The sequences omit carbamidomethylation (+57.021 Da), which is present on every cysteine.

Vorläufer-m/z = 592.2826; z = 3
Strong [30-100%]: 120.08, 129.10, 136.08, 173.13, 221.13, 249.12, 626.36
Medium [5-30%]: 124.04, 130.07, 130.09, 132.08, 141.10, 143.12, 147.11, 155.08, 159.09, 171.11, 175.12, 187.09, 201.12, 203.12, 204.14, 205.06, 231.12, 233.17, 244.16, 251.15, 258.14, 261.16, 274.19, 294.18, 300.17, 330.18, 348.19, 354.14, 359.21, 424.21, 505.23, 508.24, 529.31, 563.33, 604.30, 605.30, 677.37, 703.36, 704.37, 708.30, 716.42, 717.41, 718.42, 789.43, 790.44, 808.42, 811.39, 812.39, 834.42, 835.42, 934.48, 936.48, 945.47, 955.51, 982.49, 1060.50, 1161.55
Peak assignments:
- 175.12: y(1) +R
- 563.33: y(4) +FLQ
- 677.37: y(5) +N
- 808.42: y(6) +M
- 945.47: y(7) +H
- 1060.50: y(8) +D
- 1161.55: y(9) +T
- 261.16: b(2) +LF
- 233.17: a(2)
- 354.14: int. TDH
- 120.08: immonium F
Likeliest peptide: LFTDHTDHMNFLQR (confident)
Formula: C78H115N23O23S | Calculated mass: 1773.8257 Da | Intensity explained: 22% | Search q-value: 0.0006
Likely co-fragmented peptide: TFVMVVGEDGK, charge 2, m/z 591.30; its peaks: y(1) 147.11, y(2) 204.14, b(2) 249.12, b(3) 348.19, y(5) 505.23, y(6) 604.30, y(7) 703.36

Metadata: Organism(s): Gallus gallus. Sample details: material: enrichment culture cell pellet from caecal digesta; treatment: 13C-labelled myo-inositol, 1 mM; dose: 1 mM; time: 8 hour incubation; medium: anaerobic minimal medium, 39 °C. The sample was digested using trypsin. Acquisition: HCD on Q Exactive HF.